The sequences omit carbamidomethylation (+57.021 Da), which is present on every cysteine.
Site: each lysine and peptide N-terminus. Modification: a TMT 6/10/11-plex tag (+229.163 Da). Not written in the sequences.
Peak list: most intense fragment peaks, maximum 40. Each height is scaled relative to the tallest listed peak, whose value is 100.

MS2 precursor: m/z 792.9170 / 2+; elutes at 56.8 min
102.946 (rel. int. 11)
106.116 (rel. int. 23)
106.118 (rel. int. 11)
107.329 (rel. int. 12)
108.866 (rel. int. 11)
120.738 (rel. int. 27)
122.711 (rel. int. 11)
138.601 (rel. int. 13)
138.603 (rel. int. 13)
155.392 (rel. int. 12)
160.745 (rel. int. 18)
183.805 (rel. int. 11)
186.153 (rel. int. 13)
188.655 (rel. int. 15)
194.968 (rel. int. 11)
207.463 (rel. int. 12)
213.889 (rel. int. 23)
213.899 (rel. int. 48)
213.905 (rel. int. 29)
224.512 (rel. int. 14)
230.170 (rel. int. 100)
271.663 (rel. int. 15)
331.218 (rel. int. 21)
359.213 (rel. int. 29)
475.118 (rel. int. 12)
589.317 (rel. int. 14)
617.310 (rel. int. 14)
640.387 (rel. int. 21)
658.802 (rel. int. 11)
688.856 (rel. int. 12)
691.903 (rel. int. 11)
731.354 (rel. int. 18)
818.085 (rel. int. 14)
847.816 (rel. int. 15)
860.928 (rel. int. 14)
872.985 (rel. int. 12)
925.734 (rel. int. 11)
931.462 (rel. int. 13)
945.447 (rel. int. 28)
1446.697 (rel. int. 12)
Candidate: EGGGSNVDYTK
Match confidence: fairly high
Mods: only the fixed ones
Chemical formula: C62[13C]8H111N15[15N]2O24
Precursor mass error: -0.2 ppm
Bond coverage: 4 of 10
Interpreted peaks: intact tag (230.17); a(1) (331.22); b(1) (359.21); a(5) (589.32); b(5) (617.31); y(3) (640.39); b(6) (731.35); b(8) (945.45)

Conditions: Species: Drosophila melanogaster. Sample conditions: material: whole embryos; time: 3-5 h after egg laying (post-MZT); extract: iPOND streptavidin pull-down of EdU-labelled nascent chromatin; multiplexed conditions: EdU pulse and thymidine chase replicates. Proteins were cut into peptides with trypsin. Precursor fragmentation: HCD.